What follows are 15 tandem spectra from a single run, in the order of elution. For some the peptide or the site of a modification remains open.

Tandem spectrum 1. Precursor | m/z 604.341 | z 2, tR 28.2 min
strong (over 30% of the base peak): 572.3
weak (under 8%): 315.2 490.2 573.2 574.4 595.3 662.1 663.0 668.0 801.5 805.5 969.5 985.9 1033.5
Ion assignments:
490.2: b_2 +(tmt)-IM(ox)
1033.5: b_7
315.2: a_1
595.3: parent-18^2
Best hit: (tmt)-IM(ox)IAMLDR - high / (tmt)-IMIAM(ox)LDR - very low
The fragments leave the site open.
Theoretical neutral mass: 1206.6667 Da | Bond coverage: 2 of 7

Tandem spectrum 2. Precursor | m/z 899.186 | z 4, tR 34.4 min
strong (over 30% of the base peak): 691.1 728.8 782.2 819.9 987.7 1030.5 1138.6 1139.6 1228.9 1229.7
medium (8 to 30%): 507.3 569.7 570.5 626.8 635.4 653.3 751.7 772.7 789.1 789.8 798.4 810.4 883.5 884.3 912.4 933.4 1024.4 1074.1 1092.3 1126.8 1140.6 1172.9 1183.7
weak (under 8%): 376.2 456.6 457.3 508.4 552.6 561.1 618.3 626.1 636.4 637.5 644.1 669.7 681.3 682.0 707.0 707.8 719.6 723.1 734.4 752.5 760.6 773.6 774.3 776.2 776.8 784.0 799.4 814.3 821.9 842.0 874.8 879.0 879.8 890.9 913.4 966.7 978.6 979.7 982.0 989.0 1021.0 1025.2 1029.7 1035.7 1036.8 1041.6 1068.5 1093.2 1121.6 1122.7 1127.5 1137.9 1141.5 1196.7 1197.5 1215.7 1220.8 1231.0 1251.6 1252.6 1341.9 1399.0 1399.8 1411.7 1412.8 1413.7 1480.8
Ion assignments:
376.2: y_1 +K(tmt)
507.3: y_2 +M
635.4: y_3 +Q
798.4: y_4 +Y
1041.6: y_6 +EN
1138.6: y_7 +P
1251.6: y_8 +L
1411.7: y_9 +C(cam)
933.4: y_20^3
842.0: b_12^2
653.3: b_14^3 +C(cam)N
1035.7: b_15^2 +L
691.1: b_15^3
1092.3: b_16^2 +L
728.8: b_16^3
1228.9: b_18^2 +C(cam)L
912.4: y_5 or b_6
508.4: y_2 isotope
636.4: y_3 isotope
799.4: y_4 isotope
1139.6: y_7 isotope
1412.8: y_9 isotope
Best hit: (tmt)-NARPEDLM(ox)NMQHC(cam)NLLC(cam)LPENYQMK(tmt) - moderate / (tmt)-NARPEDLMNM(ox)QHC(cam)NLLC(cam)LPENYQMK(tmt) - very low
The fragments leave the site open.

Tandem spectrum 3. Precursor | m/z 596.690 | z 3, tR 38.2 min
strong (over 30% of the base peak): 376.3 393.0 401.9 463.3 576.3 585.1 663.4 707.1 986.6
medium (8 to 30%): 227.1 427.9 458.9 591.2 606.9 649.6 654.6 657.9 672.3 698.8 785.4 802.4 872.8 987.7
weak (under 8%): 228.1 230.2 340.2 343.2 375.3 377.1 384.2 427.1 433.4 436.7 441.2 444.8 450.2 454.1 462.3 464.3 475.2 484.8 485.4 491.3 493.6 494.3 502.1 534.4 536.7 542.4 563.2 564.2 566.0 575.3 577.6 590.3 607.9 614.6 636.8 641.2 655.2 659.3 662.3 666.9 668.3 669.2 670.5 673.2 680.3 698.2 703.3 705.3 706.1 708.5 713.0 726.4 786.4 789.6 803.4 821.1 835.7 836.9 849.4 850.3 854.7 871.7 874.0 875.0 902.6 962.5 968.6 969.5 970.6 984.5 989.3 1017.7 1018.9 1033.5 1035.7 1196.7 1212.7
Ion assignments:
376.3: y_1 +K(tmt)
463.3: y_2 +S
576.3: y_3 +I
705.3: y_4 +E
802.4: y_5 +P
401.9: y_5^2
458.9: y_6^2 +N
666.9: y_10^2
343.2: b_1 +(tmt)-L
672.3: b_4 +LSE
785.4: b_5 +L
986.6: b_7 +SN
1212.7: b_9 +PE
606.9: b_9^2
663.4: b_10^2 +I
707.1: b_11^2 +S
657.9: y_10-18^2
427.9: b_6-18^2
654.6: b_10-18^2 or b_4-18
377.1: y_1 isotope
464.3: y_2 isotope
673.2: b_4 isotope
786.4: b_5 isotope
803.4: y_5 isotope
987.7: b_7 isotope
Best hit: (tmt)-LLSELSNPEISK(tmt) - very high
Theoretical neutral mass: 1787.0446 Da | Bond coverage: 10 of 11

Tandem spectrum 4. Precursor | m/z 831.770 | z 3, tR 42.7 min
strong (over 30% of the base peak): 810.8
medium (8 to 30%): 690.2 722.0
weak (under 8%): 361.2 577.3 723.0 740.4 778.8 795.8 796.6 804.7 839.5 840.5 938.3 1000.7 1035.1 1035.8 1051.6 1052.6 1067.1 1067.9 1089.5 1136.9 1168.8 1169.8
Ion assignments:
361.2: y_3 +VSR
722.0: y_10^2
577.3: b_3 +(tmt)-SIF
740.4: b_4 +Y
839.5: b_5 +V
1051.6: b_7 +PD
1067.1: b_14^2
840.5: b_5 isotope
1052.6: b_7 isotope
Best hit: (tmt)-SIFYVPDM(ox)K(tmt)PSMFDVSR - moderate / (tmt)-SIFYVPDMK(tmt)PSM(ox)FDVSR - very low
The fragments leave the site open.

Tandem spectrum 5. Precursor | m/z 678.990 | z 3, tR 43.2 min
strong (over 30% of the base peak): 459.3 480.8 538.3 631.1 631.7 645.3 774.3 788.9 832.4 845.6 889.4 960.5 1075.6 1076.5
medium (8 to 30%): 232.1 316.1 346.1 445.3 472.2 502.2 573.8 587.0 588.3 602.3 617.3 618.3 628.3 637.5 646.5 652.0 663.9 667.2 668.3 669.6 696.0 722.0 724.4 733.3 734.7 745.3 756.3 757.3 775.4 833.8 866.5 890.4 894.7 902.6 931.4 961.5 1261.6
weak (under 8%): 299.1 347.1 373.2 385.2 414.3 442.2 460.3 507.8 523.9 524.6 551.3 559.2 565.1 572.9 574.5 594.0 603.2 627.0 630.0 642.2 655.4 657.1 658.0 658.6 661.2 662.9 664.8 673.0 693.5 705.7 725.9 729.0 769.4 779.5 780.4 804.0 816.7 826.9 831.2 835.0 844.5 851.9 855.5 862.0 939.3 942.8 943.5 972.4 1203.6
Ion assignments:
232.1: y_2 +GR
346.1: y_3 +N
459.3: y_4 +L
588.3: y_5 +E
645.3: y_6 +G
774.3: y_7 +E
960.5: y_8 +W
480.8: y_8^2
573.8: y_9^2 +W
1203.6: y_10 +G
602.3: y_10^2
652.0: y_11^2 +V
618.3: b_3 +(tmt)-DC(cam)I
733.3: b_4 +D
832.4: b_5 +V
889.4: b_6 +G
1075.6: b_7 +W
538.3: b_7^2
1261.6: b_8 +W
631.1: b_8^2
696.0: b_9^2 +E
724.4: b_10^2 +G
788.9: b_11^2 +E
845.6: b_12^2 +L
902.6: b_13^2 +N
931.4: b_14^2 +G
442.2: y_4-17
628.3: y_6-17
460.3: y_4 isotope
646.5: y_6 isotope
775.4: y_7 isotope
890.4: b_6 isotope
961.5: y_8 isotope
1076.5: b_7 isotope
Best hit: (tmt)-DC(cam)IDVGWWEGELNGR - very high
Theoretical neutral mass: 2033.9468 Da | Bond coverage: 12 of 14

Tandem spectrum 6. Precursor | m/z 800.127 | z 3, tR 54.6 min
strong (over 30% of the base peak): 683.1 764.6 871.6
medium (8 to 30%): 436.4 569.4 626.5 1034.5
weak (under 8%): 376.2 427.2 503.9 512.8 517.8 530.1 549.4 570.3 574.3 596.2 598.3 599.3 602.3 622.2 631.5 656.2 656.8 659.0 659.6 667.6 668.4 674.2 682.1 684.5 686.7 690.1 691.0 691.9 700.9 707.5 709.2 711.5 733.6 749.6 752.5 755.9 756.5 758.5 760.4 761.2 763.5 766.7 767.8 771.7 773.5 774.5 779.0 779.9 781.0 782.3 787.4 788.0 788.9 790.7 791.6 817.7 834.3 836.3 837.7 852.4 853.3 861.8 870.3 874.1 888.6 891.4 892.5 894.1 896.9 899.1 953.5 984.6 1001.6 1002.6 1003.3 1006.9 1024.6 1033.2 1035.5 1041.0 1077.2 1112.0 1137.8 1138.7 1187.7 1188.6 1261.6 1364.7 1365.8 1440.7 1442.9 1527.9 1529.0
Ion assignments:
376.2: y_1 +K(tmt)
602.3: y_3 +PE
774.5: y_5 +DG
871.6: y_6 +P
436.4: y_6^2
1034.5: y_7 +Y
517.8: y_7^2
631.5: y_9^2 +NL
852.4: b_6
1024.6: b_8 +TA
1137.8: b_9 +I
569.4: b_9^2
626.5: b_10^2 +N
1364.7: b_11 +L
683.1: b_11^2
1527.9: b_12 +Y
764.6: b_12^2
756.5: y_5-18
1138.7: b_9 isotope
1365.8: b_11 isotope
1529.0: b_12 isotope
Best hit: (tmt)-VDVIPVTAINLYPDGPEK(tmt) - very high
Theoretical neutral mass: 2397.3561 Da | Bond coverage: 9 of 17

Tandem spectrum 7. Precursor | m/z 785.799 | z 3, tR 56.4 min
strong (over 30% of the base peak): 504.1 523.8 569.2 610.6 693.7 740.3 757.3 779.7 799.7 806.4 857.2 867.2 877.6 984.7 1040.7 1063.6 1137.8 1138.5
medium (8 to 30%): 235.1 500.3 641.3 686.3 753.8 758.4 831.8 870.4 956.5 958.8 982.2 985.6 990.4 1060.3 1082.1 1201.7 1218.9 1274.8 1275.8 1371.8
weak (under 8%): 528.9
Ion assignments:
693.7: y_4
806.4: y_5 +I
877.6: y_6 +A
1040.7: y_7 +Y
1137.8: y_8 +P
569.2: y_8^2
1274.8: y_9 +H
1371.8: y_10 +P
686.3: y_10^2
757.3: b_5
984.7: b_7 +NL
1218.9: b_9 +PH
740.3: b_11^2 +PY
831.8: b_13^2 +AI
990.4: b_16^2 +AVF
1201.7: b_9-17
758.4: b_5 isotope
985.6: b_7 isotope
1275.8: y_9 isotope
Best hit: (tmt)-SVILDNLPHPYAIAVFK(tmt) - very high
Theoretical neutral mass: 2354.3768 Da | Bond coverage: 9 of 16

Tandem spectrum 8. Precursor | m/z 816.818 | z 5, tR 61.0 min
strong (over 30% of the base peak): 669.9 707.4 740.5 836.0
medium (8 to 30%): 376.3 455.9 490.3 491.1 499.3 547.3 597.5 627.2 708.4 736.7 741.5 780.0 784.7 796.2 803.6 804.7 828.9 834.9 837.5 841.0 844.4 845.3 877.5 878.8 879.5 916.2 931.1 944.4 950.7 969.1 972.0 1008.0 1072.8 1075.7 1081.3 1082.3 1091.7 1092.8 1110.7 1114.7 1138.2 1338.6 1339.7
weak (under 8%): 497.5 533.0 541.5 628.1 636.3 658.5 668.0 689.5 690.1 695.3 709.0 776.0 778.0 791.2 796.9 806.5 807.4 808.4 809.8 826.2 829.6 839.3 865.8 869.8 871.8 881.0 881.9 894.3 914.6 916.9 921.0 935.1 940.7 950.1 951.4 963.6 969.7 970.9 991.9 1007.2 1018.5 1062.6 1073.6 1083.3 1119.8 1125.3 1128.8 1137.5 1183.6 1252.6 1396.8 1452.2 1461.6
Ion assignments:
376.3: y_1 +K(tmt)
707.4: y_4 +PFS
804.7: y_18^3
490.3: b_2 +(tmt)-IF
627.2: b_3 +H
740.5: b_4 +L
837.5: b_5 +P
689.5: y_4-18
491.1: b_2 isotope
708.4: y_4 isotope
741.5: b_4 isotope
Best hit: (tmt)-IFHLPPQEDTYVEVDLEHEWTIPSHMPFSK(tmt) - high
Theoretical neutral mass: 4079.0545 Da | Bond coverage: 7 of 29

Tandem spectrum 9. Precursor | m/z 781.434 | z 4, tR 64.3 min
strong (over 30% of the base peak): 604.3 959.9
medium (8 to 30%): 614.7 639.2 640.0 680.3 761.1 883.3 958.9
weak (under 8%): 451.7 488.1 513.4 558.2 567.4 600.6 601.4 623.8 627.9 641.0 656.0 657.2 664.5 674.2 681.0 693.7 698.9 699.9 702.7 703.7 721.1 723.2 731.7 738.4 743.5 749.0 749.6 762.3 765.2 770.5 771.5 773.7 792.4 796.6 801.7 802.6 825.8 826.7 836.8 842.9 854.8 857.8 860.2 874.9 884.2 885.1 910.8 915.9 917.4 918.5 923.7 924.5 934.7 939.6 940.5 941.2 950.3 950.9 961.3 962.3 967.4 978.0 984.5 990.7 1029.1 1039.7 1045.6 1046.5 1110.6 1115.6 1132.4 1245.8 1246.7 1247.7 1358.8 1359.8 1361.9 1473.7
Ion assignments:
604.3: y_9^2
761.1: y_12^2 +DQA
883.3: y_14^2 +DE
939.6: y_15^2 +L
770.5: b_5
1045.6: b_7 +FQ
1245.8: b_9 +SL
680.3: b_10^2 +L
923.7: b_14^2
958.9: b_15^2 +A
771.5: b_5 isotope
1246.7: b_9 isotope
Best hit: (tmt)-IVDVNFQSLLDEDQAPPSSLLVHK(tmt) - very high
Theoretical neutral mass: 3121.7065 Da | Bond coverage: 7 of 23

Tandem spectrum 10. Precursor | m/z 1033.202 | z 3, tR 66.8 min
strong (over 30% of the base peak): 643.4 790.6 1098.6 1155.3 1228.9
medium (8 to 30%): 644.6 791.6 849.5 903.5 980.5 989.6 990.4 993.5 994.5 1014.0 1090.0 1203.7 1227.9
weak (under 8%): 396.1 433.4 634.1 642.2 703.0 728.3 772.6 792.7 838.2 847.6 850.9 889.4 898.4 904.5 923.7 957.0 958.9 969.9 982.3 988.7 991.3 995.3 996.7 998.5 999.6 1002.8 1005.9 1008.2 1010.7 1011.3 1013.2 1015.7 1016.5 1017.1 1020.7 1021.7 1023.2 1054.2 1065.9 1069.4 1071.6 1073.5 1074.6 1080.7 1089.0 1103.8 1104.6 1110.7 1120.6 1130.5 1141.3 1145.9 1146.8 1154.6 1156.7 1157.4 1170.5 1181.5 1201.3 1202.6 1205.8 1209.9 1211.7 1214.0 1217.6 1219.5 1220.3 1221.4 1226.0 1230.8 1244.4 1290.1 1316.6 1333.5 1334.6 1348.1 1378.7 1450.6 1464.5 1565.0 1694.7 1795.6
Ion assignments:
433.4: y_2 +GK(tmt)
643.4: y_4 +PL
790.6: y_5 +F
903.5: y_6 +I
1103.8: y_8 +AE
849.5: b_5
993.5: b_7 +GS
1227.9: b_20^2
791.6: y_5 isotope
904.5: y_6 isotope
994.5: b_7 isotope
Best hit: (tmt)-EQFSQGSPSNC(cam)LETSLAEIFPLGK(tmt) - high
Theoretical neutral mass: 3096.5843 Da | Bond coverage: 7 of 23

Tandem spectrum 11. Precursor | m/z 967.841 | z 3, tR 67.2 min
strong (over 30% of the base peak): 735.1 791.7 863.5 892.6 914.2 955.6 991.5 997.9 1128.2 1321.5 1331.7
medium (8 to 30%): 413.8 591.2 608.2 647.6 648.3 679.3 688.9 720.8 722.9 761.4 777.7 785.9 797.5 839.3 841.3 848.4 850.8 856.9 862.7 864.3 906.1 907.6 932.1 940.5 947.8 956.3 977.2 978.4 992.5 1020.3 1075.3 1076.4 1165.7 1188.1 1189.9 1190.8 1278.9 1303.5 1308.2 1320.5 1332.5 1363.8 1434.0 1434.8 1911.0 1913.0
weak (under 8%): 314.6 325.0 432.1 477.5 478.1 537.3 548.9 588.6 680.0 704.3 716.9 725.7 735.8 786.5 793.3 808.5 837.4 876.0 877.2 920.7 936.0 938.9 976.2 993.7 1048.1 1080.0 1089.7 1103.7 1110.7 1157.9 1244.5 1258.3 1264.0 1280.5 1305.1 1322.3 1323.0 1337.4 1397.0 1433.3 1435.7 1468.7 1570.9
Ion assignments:
679.3: y_5
863.5: y_7 +AI
1189.9: y_10 +NVI
1320.5: y_11 +M
1434.0: y_12 +I
1570.9: y_13 +H
785.9: y_13^2
850.8: y_14^2 +E
907.6: y_15^2 +N
1911.0: y_16 +P
956.3: y_16^2
862.7: y_22^3
648.3: b_4
761.4: b_5 +L
892.6: b_6 +M
991.5: b_7 +V
1331.7: b_10 +PNE
1468.7: b_11 +H
735.1: b_11^2
791.7: b_12^2 +I
856.9: b_13^2 +M
914.2: b_14^2 +N
1020.3: b_16^2 +VI
1258.3: b_20^2
992.5: b_7 isotope
1190.8: y_10 isotope
1332.5: b_10 isotope
Best hit: (tmt)-SSEDLMVPNEHIMNVIAIYEVLR - very high
Theoretical neutral mass: 2900.4979 Da | Bond coverage: 15 of 22

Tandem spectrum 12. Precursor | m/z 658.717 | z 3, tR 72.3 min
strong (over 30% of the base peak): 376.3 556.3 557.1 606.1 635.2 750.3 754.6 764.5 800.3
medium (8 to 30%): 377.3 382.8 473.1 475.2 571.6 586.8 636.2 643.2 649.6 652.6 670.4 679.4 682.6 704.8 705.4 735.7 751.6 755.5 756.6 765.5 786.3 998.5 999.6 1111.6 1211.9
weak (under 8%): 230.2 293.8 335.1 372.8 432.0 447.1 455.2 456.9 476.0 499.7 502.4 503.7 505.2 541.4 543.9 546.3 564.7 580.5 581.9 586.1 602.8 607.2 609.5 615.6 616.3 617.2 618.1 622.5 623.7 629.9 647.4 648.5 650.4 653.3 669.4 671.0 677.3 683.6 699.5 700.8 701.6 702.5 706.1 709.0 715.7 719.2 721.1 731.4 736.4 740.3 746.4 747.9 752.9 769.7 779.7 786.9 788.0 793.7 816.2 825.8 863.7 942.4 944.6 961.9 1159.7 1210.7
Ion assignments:
376.3: y_1 +K(tmt)
475.2: y_2 +V
635.2: y_3 +C(cam)
764.5: y_4 +E
382.8: y_4^2
546.3: y_7^2 +DLV
669.4: b_4
998.5: b_7 +VDD
1111.6: b_8 +L
1210.7: b_9 +V
606.1: b_9^2
670.4: b_10^2 +E
750.3: b_11^2 +C(cam)
800.3: b_12^2 +V
556.3: b_3 or b_8^2
377.3: y_1 isotope
636.2: y_3 isotope
765.5: y_4 isotope
Best hit: (tmt)-LVNIVDDLVEC(cam)VK(tmt) - very high
Theoretical neutral mass: 1973.1273 Da | Bond coverage: 8 of 12

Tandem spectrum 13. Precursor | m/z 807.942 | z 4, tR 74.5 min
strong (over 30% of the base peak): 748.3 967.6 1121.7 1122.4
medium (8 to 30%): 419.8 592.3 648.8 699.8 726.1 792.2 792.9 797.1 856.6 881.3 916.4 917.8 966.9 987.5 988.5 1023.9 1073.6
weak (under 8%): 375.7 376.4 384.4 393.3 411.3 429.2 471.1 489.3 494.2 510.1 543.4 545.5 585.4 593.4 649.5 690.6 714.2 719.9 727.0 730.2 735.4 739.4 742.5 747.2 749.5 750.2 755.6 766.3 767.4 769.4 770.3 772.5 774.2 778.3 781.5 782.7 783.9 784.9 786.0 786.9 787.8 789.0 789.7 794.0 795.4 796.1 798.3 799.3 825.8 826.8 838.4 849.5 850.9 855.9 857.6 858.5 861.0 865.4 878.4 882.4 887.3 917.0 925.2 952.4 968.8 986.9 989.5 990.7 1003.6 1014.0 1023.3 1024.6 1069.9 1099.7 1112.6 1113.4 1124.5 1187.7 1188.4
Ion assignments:
881.3: y_14^2
916.4: y_15^2 +A
966.9: y_16^2 +T
1023.9: y_17^2 +L
1073.6: y_18^2 +V
1121.7: y_19^2 +P
748.3: y_19^3
792.2: y_20^3 +M
585.4: b_3 +(tmt)-QLN
856.6: b_6 +LSA
987.5: b_7 +M
592.3: b_9^2 +PV
1122.4: y_8-17
857.6: b_6 isotope
988.5: b_7 isotope
Best hit: (tmt)-QLNLSAMPVLTAPQLIGLYIC(cam)EENRR - high
Theoretical neutral mass: 3227.7362 Da | Bond coverage: 8 of 25

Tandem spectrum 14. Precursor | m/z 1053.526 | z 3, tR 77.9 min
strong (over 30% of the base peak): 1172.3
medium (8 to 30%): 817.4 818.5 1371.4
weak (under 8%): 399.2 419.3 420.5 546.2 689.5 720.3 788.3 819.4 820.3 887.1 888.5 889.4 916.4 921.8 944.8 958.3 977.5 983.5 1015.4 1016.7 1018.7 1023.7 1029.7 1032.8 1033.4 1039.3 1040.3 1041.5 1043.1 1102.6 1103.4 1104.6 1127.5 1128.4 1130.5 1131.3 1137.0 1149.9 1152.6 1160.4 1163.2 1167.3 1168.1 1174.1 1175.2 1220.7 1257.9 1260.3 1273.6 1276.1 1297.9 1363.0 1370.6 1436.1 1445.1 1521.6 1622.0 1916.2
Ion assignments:
419.3: y_3 +FPR
817.4: y_7
888.5: y_8 +A
916.4: b_6
1015.4: b_15^2
Best hit: (tmt)-MQSLVQWGLDSYDYLQNAPPGFFPR - high
Theoretical neutral mass: 3157.5534 Da | Bond coverage: 5 of 24

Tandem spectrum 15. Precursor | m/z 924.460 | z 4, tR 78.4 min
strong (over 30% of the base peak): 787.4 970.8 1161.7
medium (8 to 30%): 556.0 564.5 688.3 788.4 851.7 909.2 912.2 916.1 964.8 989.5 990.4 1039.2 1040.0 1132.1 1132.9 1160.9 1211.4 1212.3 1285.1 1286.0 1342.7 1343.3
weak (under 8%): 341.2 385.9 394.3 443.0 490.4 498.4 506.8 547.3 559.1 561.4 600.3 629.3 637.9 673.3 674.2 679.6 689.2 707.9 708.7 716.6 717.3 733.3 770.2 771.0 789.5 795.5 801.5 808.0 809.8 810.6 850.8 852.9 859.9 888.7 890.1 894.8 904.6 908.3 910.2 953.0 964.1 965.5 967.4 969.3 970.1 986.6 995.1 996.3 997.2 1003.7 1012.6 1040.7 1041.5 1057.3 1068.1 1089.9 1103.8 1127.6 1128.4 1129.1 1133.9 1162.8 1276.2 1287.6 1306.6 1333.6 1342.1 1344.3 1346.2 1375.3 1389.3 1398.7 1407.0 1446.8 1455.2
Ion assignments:
561.4: y_5
851.7: y_14^2
989.5: y_16^2 +YL
1039.2: y_17^2 +V
1132.1: y_18^2 +W
1160.9: y_19^2 +G
1211.4: y_20^2 +T
1285.1: y_21^2 +F
673.3: b_4
787.4: b_5 +N
1012.6: b_7 +PQ
1127.6: b_8 +D
564.5: b_8^2
688.3: b_10^2 +FT
788.4: b_5 isotope
Best hit: (tmt)-TVENNPQDFTGWVYLLQYVEQENHLMAAR - high
Theoretical neutral mass: 3693.8089 Da | Bond coverage: 11 of 28

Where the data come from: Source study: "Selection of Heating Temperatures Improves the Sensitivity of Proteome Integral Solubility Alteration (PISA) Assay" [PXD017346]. Species of origin: Homo sapiens. Lysates reduced (TCEP), alkylated (iodoacetamide), SP3 on-bead Lys-C/trypsin digestion, TMT labelling, pooling, high-pH reversed-phase fractionation into 24 fractions; LC-MS/MS with FAIMS on Orbitrap Fusion. Sample details: material: cell line lysate. Proteins were proteolysed with trypsin. Peptides were fragmented with CID and the spectra were recorded on Orbitrap Fusion. Fragments were measured at unit resolution, so match them within 0.5 m/z.